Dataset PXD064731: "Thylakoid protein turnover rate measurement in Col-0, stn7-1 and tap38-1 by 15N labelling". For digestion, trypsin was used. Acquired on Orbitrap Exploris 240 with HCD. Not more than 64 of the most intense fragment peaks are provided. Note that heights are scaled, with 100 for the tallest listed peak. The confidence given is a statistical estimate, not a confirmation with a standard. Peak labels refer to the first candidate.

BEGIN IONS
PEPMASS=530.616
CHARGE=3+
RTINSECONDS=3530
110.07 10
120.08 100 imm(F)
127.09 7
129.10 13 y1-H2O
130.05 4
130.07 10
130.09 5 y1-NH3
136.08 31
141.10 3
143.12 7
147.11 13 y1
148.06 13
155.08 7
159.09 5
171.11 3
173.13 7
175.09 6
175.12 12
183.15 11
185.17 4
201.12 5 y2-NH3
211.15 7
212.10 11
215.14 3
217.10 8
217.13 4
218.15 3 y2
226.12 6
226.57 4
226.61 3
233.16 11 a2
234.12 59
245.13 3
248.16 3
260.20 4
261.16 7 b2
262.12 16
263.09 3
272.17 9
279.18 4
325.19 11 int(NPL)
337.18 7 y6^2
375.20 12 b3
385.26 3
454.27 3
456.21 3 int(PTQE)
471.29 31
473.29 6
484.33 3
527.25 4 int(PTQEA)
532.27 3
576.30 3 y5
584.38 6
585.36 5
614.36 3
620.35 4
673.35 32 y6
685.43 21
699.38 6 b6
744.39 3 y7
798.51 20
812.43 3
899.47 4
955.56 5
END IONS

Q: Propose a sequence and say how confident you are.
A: IFNPLNFAPTQEAK
Assignment confidence: high, 99%

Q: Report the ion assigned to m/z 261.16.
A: The m/z 261.16 peak is b2, meaning the first 2 residues (IF), charge 1+.

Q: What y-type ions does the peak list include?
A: y1, y2, y5, y6 and y7.